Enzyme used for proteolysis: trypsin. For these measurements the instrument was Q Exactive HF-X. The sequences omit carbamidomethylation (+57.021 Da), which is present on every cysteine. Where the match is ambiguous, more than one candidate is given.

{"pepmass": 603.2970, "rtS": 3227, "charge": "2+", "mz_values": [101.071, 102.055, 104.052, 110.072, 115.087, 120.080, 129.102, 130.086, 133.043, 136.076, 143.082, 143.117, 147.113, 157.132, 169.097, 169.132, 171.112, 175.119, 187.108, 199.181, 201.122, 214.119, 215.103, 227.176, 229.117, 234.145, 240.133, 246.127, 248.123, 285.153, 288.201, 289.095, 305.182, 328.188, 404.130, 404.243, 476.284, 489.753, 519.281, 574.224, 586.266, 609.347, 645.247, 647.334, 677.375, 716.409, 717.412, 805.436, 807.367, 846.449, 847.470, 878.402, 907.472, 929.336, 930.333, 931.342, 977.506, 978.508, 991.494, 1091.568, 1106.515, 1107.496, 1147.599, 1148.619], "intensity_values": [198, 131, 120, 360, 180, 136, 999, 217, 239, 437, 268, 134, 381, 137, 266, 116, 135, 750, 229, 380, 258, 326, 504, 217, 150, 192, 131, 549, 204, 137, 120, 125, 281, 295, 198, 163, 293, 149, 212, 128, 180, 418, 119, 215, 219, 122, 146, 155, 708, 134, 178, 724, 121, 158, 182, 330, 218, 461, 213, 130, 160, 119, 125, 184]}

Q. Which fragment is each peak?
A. 101.071 -> Imm-Q, 129.102 -> y1-H2O, 130.086 -> y1-NH3, 133.043 -> Imm-C(cam), 147.113 -> y1, 187.108 -> a2, 215.103 -> b2, 234.145 -> y2, 305.182 -> y3, 328.188 -> b3, 519.281 -> y5, 647.334 -> y6, 807.367 -> y7, 878.402 -> y8, 991.494 -> y9, 1106.515 -> y10

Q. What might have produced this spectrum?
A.
- VDLACQDVASK: 0.99